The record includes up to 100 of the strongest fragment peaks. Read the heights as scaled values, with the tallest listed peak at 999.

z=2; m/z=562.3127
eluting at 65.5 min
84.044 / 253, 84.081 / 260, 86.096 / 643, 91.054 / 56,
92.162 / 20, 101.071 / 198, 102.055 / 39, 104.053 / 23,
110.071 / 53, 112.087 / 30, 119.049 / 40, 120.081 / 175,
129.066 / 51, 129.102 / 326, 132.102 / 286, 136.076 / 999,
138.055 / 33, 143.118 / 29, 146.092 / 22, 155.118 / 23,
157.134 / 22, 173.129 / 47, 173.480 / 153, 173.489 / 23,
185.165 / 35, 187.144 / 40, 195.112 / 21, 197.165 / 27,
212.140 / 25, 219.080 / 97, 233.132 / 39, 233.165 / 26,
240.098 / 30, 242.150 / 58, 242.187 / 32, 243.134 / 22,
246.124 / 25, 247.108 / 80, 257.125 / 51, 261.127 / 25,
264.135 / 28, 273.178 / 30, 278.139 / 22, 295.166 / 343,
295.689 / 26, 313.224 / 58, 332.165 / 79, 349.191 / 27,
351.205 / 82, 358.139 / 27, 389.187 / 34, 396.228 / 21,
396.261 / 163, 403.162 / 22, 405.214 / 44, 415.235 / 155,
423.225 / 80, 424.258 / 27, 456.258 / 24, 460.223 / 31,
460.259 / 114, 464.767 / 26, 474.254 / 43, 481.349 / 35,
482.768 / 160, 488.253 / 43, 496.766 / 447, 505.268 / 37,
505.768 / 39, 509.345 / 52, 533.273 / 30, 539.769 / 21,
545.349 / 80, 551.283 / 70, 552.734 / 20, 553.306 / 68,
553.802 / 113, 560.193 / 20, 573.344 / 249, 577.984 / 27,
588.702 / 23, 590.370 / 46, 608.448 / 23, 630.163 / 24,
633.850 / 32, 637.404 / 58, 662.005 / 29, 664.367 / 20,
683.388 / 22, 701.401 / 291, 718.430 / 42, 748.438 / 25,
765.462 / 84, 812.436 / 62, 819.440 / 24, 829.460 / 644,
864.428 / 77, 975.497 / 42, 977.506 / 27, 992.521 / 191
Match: KLAM(ox)IQQYL
Posterior probability: 0.99
Could also be: none close
PTMs: oxidation on M4; Elemental formula: C51H86N12O14S; Monoisotopic mass: 1122.6107 Da; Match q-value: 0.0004; Protein: Spermine oxidase (SMOX, Q9NWM0); Protein's organism: Homo sapiens; Observed mass: 1122.611 Da
Annotated peaks: 132.102 is y1 +L | 295.166 is y2 +Y | 423.225 is y3 +Q | 551.283 is y4 +Q | 664.367 is y5 +I | 242.187 is b2 +KL | 313.224 is b3 +A | 460.259 is b4 +M(ox) | 573.344 is b5 +I | 701.401 is b6 +Q | 351.205 is b6²⁺ | 829.460 is b7 +Q | 415.235 is b7²⁺ | 992.521 is b8 +Y | 496.766 is b8²⁺ | 405.214 is y3-H2O | 533.273 is y4-H2O | 396.261 is b4-CH4SO | 509.345 is b5-CH4SO | 637.404 is b6-CH4SO | 683.388 is b6-H2O | 765.462 is b7-CH4SO | 812.436 is b7-NH3 | 975.497 is b8-NH3 | 488.253 is b8-NH3²⁺ | 545.349 is a5 | 553.306 is precursor-H2O²⁺ | 553.802 is precursor-NH3²⁺ | 219.080 is int(AM(ox)) | 233.132 is int(M(ox)I-CO) | 242.150 is int(IQ) | 257.125 is int(QQ) | 261.127 is int(M(ox)I) | 332.165 is int(LAM(ox)) | 389.187 is int(M(ox)IQ) | 460.223 is int(AM(ox)IQ) | 84.044 is imm. Q-NH3 | 84.081 is imm. K-NH3 | 86.096 is imm. L/I | 101.071 is imm. Q | 104.053 is imm. M | 136.076 is imm. Y

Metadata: Organism(s): Homo sapiens. Sample details: run type: fraction series; strain: SK-N-MC expressing HLA-A*02:01; material: cells; health: Ewing sarcoma; treatment: interferon gamma; dose: 100 IU/mL; time: 24 h; extract: HLA class I peptides (bb7.2 immunoprecipitation); fraction: 7. Was there a digestion step? No, the peptides were measured without protease treatment. Tandem mass spectra were obtained on Orbitrap Fusion by means of HCD fragmentation.